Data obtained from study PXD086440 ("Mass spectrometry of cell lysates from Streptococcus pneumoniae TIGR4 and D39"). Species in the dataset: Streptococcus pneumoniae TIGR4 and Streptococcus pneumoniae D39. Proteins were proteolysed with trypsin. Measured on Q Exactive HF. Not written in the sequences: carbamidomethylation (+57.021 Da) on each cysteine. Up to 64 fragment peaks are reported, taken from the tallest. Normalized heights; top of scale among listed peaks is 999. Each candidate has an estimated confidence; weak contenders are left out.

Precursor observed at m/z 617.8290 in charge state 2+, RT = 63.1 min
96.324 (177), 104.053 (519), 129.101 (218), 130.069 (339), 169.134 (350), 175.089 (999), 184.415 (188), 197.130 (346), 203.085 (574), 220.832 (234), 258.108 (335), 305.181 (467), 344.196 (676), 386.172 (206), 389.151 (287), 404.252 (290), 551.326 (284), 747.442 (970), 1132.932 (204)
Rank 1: MAEGVPVFVSAK
Conf.: very strong
Chemical formula: C56H91N13O16S
Calculated mass: 1233.6427 Da
Precursor mass error: +0.6 ppm
Share of listed intensity explained: 82%
Bond coverage: 6 of 11
Taxon: Streptococcus pneumoniae
Precursor neutral mass: 1233.643 Da
Explained peaks:
104.05: Imm-M
129.10: y(1)-H2O+
169.13: internal VP-CO
175.09: a(2)+
197.13: internal VP
203.09: b(2)+
258.11: internal AEG
305.18: y(3)+
344.20: internal PVF
389.15: b(4)+
404.25: y(4)+
551.33: y(5)+
747.44: y(7)+